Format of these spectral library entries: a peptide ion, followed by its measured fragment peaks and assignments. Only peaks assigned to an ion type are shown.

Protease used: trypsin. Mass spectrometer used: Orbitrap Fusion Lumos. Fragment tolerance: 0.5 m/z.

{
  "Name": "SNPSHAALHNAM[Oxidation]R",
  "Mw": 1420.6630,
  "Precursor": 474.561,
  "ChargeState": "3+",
  "peak_list": [[185.1,7,"b2-NH3"],[202.0,12,"b2"],[322.1,14,"y2"],[393.2,12,"y3"],[407.7,94,"y11+++"],[449.4,13,"b9-H2O++"],[450.4,19,"y8++"],[507.3,22,"y4"],[518.9,41,"y9++"],[562.4,34,"y10++"],[611.0,100,"y11++"],[644.3,17,"y5"],[757.5,12,"y6"],[828.4,18,"y7"],[899.5,20,"y8"]]
}
Estimated probability: 0.99

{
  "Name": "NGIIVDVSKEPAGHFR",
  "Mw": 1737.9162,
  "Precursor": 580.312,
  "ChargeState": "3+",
  "peak_list": [[172.2,9,"b2"],[267.2,6,"b3-H2O"],[285.2,18,"b3"],[398.3,5,"b4"],[514.7,9,"y9++"],[564.5,16,"y10++"],[587.4,6,"y5"],[622.1,37,"y11++"],[671.6,56,"y12++"],[684.4,45,"y6"],[709.5,5,"b14++"],[728.1,100,"y13++"],[784.7,12,"y14++"],[796.5,5,"y7-NH3"],[941.6,14,"y8"],[1028.6,21,"y9"],[1242.7,9,"y11"]]
}
Estimated probability: 0.99

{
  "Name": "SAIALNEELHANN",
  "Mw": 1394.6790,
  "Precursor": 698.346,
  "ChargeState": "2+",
  "peak_list": [[159.1,9,"b2"],[272.3,44,"b3"],[325.3,14,"b4-H2O"],[343.3,41,"b4"],[428.3,9,"a5"],[438.3,13,"y4-NH3 or b5-H2O"],[455.3,38,"y4"],[551.3,10,"y5-NH3"],[568.4,20,"y5"],[680.4,19,"y6-NH3"],[826.4,30,"y7"],[923.4,38,"y8-NH3 or b9-H2O"],[940.5,93,"y8"],[1036.5,29,"y9-NH3"],[1053.6,76,"y9"],[1078.6,8,"b10"],[1107.6,35,"y10-NH3"],[1124.6,100,"y10"],[1237.7,11,"y11"]]
}
Estimated probability: 0.99